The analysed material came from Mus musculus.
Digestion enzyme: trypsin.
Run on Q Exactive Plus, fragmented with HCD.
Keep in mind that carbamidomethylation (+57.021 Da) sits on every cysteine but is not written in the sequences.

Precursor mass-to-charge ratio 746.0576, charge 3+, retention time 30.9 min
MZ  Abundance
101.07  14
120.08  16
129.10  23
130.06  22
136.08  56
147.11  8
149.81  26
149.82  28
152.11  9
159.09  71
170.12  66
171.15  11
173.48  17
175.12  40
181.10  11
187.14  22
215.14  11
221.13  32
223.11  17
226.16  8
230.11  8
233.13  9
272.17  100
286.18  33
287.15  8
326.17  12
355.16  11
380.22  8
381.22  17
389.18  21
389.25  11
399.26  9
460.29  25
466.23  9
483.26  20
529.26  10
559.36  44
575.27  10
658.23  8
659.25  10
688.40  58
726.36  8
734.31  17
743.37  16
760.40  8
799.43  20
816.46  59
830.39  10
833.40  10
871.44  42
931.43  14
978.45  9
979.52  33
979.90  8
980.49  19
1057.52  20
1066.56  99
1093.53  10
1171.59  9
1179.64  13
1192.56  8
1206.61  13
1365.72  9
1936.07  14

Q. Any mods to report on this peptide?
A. Yes: hydroxyisobutyrylation on K16.

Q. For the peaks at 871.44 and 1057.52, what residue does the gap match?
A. The spacing of 186.08 matches tryptophan (W), whose residue mass is 186.08.

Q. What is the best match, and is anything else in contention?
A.
  KPEQPYQWLSYQEVAK[hydroxyisobutyryl]R (90%)

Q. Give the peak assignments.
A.
- imm Q, 101.07
- imm Y, 136.08
- imm W, 159.09
- y1, 175.12
- b2, 226.16
- b4-H2O++, 233.13
- int AK[hydroxyisobutyryl], 286.18
- int PEQ, 355.16
- int QPY, 389.18
- y2, 389.25
- y3, 460.29
- b4-NH3, 466.23
- b4, 483.26
- b8++, 529.26
- y4, 559.36
- int PYQW, 575.27
- y5, 688.40
- b6-NH3, 726.36
- b6, 743.37
- y6-NH3, 799.43
- y6, 816.46
- b13-H2O++, 830.39
- b7, 871.44
- y7, 979.52
- b8, 1057.52
- y8, 1066.56
- y9, 1179.64
- y10, 1365.72

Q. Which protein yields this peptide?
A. Long-chain-fatty-acid--CoA ligase 6 (Acsl6, Q91WC3), residues 113 to 129.